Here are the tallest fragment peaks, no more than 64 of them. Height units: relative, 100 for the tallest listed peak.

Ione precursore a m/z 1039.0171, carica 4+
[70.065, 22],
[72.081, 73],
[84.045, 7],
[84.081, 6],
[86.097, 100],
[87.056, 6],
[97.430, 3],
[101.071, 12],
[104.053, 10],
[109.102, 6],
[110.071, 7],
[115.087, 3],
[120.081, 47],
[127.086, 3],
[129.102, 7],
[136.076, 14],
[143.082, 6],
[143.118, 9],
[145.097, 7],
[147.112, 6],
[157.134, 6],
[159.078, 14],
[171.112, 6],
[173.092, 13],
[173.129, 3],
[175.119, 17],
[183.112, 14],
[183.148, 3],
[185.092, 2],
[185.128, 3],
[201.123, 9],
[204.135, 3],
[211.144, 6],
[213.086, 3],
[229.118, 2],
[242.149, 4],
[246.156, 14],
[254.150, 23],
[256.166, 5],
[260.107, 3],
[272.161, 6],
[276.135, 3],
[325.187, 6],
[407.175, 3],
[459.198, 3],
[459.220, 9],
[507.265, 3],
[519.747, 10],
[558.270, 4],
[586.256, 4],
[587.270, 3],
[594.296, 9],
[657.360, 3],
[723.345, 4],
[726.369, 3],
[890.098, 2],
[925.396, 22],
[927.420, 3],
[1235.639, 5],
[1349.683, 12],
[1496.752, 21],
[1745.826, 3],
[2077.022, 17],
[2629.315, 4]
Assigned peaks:
y(1) 175.119
y(2) 246.156
y(4) 507.265
y(5) 594.296
y(6) 723.345
y(8) 925.396
y(9)++ 519.747
y(14)++ 726.369
b(2) 143.082
b(3) 256.166
b(12) 1235.639
b(13) 1349.683
b(14) 1496.752
y(20)-H2O 2077.022
a(2) 115.087
AV-CO internal 143.118
TA-CO internal 145.097
AL-CO internal 157.134
SA internal 159.078
AV internal 171.112
TA internal 173.092
VT-CO internal 173.129
VT-H2O internal 183.112
LP-CO internal 183.148
PS internal 185.092
AL internal 185.128
VT internal 201.123
LP internal 211.144
LD internal 229.118
QL internal 242.149
LSA-H2O internal 254.150
LSA internal 272.161
immonium P 70.065
immonium V 72.081
immonium E-H2O 84.045
immonium L/I 86.097
immonium N 87.056
immonium Q 101.071
immonium M 104.053
immonium H 110.071
immonium F 120.081
Best hit: AALPSHVVTMLDNFPTNLHPMSQLSAAVTALN[Deamidated]SESNFAR
ID confidence: very likely
Share of listed intensity explained: 84% | Bond coverage: 13 of 38 | Source protein: Citrate synthase, mitochondrial (CS, O75390) | Protein positions: 145-183 | Taxon: Homo sapiens | Neutral mass: 4152.039 Da | Residues whose order the peaks leave open: P4-D12, P15-S25, A26-A30, N32-S33, N36-F37

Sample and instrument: Sample organism: Homo sapiens. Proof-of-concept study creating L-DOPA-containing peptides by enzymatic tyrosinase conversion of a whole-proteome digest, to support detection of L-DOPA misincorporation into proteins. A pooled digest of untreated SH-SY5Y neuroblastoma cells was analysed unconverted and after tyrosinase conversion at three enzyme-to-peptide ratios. Sample conditions: strain: SH-SY5Y; material: cell lysate tryptic digest (pooled, untreated cells); treatment: none (unconverted control digest); dose: none. Proteins were cut into peptides with trypsin. Mass spectrometer: Q Exactive.